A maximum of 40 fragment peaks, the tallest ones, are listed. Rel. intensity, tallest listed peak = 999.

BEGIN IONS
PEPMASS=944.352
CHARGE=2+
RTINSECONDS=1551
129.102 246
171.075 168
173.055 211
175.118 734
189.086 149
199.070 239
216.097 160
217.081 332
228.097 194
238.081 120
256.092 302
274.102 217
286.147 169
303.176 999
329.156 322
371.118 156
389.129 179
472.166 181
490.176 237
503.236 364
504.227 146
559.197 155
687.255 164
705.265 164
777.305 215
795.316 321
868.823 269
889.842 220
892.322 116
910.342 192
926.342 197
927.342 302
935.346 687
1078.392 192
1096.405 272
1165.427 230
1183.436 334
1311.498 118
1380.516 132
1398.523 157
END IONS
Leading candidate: DGTDTSQSGEDGGC(+57.02)W(+31.99)QR
Confidence: 85%
Mods: carbamidomethylation on C14 and dioxidation on W15 | Chemical formula: C71H106N24O35S | Calculated mass: 1886.6973 Da | Intensity explained: 77% | Backbone bonds with an ion: 11 of 16 | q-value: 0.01 | From protein: Bromodomain-containing protein 7 (BRD7, Q9NPI1) | Observed mass: 1886.689 Da | Residues the ladder does not order: D1-G2, G9-E10, G12-W15
Peak identities:
303.176  y2
175.118  y1
935.346  p-H2O^2
503.236  y3-H2O
1183.436  y10
217.081  int(TD)
795.316  y6
256.092  b3-H2O
1096.405  y9
199.070  int(TD-H2O)
490.176  b5
1165.427  y10-H2O
274.102  b3
173.055  b2
910.342  y7
1078.392  y9-H2O
472.166  b5-H2O
389.129  b4
286.147  y2-NH3
171.075  int(TS-H2O)
687.255  b7-H2O
705.265  b7
216.097  int(SQ)
1398.523  y12
371.118  b4-H2O
559.197  b6-H2O
189.086  int(TS)
1380.516  y12-H2O
1311.498  y11

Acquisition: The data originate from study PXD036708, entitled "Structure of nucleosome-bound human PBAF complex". Material from Homo sapiens was analysed. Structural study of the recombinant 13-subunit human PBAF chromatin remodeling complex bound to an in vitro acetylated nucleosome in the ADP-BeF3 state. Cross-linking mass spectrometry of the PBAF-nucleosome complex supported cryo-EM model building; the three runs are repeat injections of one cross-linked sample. Sample conditions: strain: Expi293F; material: purified recombinant PBAF complex bound to acetylated nucleosome; treatment: DSS cross-linking with ADP-BeF3. The proteins had been digested by trypsin. Instrument: Q Exactive (fragmentation by HCD).